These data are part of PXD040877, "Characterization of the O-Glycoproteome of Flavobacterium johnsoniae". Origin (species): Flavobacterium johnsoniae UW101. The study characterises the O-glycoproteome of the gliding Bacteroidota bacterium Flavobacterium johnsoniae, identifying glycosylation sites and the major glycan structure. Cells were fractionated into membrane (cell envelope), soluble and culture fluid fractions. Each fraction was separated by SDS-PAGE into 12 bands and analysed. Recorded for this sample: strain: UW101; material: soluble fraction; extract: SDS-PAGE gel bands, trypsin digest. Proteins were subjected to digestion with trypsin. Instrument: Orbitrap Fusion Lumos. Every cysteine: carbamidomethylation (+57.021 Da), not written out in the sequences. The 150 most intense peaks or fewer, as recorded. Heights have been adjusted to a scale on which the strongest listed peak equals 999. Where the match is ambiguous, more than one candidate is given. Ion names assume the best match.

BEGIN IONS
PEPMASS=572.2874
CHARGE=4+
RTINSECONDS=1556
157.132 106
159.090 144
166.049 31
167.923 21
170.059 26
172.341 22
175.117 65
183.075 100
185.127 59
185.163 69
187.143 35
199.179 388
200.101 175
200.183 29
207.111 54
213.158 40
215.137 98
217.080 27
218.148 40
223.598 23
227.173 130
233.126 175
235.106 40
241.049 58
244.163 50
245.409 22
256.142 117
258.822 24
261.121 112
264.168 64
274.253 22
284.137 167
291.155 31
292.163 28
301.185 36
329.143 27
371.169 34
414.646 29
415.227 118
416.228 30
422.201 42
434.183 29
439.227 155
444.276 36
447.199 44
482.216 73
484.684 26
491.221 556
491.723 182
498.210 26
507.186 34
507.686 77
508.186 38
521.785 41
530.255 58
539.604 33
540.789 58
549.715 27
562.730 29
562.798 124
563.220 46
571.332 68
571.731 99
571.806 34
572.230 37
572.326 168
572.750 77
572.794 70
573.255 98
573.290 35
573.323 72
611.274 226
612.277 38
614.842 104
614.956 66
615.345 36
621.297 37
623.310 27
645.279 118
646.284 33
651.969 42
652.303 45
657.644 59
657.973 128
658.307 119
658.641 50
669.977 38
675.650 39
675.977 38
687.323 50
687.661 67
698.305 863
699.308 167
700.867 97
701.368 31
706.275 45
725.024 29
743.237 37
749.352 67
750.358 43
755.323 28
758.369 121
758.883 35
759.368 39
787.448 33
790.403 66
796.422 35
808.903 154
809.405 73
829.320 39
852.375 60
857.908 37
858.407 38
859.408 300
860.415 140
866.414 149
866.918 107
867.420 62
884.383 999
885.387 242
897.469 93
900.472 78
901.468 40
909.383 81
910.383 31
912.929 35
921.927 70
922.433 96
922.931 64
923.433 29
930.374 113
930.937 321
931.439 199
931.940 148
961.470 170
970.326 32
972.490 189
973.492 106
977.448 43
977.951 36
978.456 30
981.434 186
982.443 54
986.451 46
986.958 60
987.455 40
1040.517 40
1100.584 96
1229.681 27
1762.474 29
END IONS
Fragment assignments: 244.163 y2; 301.185 y3; 415.227 y4; 530.255 y5; 645.279 y6; 859.408 y8; 972.490 y9; 1100.584 y10; 614.842 y11²⁺; 700.867 y13²⁺; 808.903 y15²⁺; 539.604 y15³⁺; 866.414 y16²⁺; 930.937 y17²⁺; 687.323 y19³⁺; 725.024 y20³⁺; 227.173 b2; 371.169 y7-NH3²⁺; 857.908 y16-NH3²⁺; 921.927 y17-H2O²⁺; 986.451 y18-NH3²⁺; 199.179 a2; 329.143 internal AQE; 200.183 a2 M+1; 416.228 y4 M+1; 615.345 y11²⁺ M+1; 646.284 y6 M+1; 687.661 y19³⁺ M+1; 701.368 y13²⁺ M+1; 809.405 y15²⁺ M+1; 858.407 y16-NH3²⁺ M+1; 860.415 y8 M+1; 866.918 y16²⁺ M+1; 867.420 y16²⁺ M+2; 922.433 y17-H2O²⁺ M+1; 922.931 y17-H2O²⁺ M+2; 923.433 y17-H2O²⁺ M+3; 931.439 y17²⁺ M+1; 931.940 y17²⁺ M+2; 973.492 y9 M+1; 986.958 y18-NH3²⁺ M+1; 987.455 y18-NH3²⁺ M+2
Assignment: LLAQEDTDGDKKITIDDNGPK [0.99]
Modified residues: none
Precursor error: -7.9 ppm
Matched intensity: 30%
Cleavages seen: 15 of 20
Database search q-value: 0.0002
Source protein: Candidate alpha,alpha-trehalase Glycoside hydrolase family 37 (Fjoh_1262, A5FKH1)
Neutral mass: 2285.120 Da